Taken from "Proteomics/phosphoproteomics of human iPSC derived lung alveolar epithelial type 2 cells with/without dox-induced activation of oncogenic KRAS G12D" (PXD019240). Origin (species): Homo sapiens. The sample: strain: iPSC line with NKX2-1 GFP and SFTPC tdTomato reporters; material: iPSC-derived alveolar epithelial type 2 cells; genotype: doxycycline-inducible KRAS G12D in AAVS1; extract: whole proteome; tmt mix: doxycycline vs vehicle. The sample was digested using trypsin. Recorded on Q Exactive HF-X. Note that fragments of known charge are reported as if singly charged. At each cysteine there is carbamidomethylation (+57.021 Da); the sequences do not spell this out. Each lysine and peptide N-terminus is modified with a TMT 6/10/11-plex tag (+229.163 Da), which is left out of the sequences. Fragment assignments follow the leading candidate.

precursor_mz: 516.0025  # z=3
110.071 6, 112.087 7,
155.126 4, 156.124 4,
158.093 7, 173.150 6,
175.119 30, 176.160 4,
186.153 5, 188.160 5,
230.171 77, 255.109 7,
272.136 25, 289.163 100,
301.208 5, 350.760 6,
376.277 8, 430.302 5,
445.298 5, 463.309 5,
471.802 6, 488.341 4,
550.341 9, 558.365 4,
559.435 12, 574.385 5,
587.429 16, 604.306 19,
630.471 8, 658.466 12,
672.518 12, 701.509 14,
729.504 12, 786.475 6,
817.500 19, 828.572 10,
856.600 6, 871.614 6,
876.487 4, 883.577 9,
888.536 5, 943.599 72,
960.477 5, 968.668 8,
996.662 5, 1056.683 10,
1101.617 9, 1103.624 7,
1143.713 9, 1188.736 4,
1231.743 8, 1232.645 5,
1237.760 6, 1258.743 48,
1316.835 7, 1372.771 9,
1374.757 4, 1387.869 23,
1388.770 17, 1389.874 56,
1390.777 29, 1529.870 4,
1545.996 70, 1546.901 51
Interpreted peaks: 230.171 is cleaved tag, 1545.996 is precursor, 817.500 is y(6), 701.509 is a(3), 729.504 is b(3), 658.466 is b(2), 550.341 is y(3), 883.577 is b(5), 968.668 is a(6), 376.277 is y(1), 630.471 is a(2), 301.208 is b(1), 996.662 is b(6), 888.536 is y(7), 463.309 is y(2), 445.298 is y(2)-H2O
Candidate peptides:
* AKAPGLSSK - 90%
Modifications: only the fixed ones
Precursor error: -0.1 ppm
Explained intensity: 27%
Backbone bonds with an ion: 7 of 8
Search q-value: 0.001
Source protein: Cytoskeleton-associated protein 5 (CKAP5, Q14008)
Position in protein: 1127-1135
Organism: Homo sapiens
Measured neutral mass: 1544.986 Da